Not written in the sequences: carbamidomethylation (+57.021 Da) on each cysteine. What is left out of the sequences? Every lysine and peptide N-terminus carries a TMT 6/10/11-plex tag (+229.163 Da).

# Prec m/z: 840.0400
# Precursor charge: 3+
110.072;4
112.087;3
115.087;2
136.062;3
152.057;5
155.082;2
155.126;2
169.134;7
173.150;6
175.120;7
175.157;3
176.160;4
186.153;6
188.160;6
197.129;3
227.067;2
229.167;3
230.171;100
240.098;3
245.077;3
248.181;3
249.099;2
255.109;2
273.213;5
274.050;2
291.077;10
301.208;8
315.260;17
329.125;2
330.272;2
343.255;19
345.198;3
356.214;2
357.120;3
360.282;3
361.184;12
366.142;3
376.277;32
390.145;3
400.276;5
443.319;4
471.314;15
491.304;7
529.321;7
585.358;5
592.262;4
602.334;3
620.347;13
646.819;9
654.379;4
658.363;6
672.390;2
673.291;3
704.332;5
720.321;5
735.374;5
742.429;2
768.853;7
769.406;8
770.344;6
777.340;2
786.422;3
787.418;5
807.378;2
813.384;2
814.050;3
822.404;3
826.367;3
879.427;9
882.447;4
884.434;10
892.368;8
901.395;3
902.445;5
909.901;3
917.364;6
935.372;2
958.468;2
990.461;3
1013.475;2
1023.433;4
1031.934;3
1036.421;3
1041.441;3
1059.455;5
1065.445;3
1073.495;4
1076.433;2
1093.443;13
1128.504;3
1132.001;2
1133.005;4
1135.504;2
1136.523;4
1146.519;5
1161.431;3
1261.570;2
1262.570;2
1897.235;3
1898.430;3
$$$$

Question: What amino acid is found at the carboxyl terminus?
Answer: Residue: lysine (K).

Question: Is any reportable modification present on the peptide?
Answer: Yes, it bears phosphorylation on S4.

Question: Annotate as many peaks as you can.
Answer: 376.28: y1 +K, 491.30: y2 +D, 620.35: y3 +E, 735.37: y4 +D, 822.40: y5 +S, 879.43: y6 +G, 1136.52: y8 +EQ, 646.82: y9^2 +R, 704.33: y10^2 +D, 768.85: y11^2 +E, 826.37: y12^2 +D, 343.26: b1 +L, 471.31: b2 +Q, 585.36: b3 +N, 892.37: b13^2, 602.33: y3-H2O, 990.46: y7-NH3, 654.38: b4-H3PO4, 769.41: b5-H3PO4, 884.43: b6-H3PO4, 1013.48: b7-H3PO4, 1093.44: b7-H2O, 1128.50: b8-H3PO4, 315.26: a1, 443.32: a2, 807.38: prec-H3PO4^3, 112.09: R-NH3 immonium, 230.17: whole tag

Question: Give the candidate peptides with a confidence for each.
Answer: LQNS(ph)DDEDREQGSDEDK
Confidence: 99%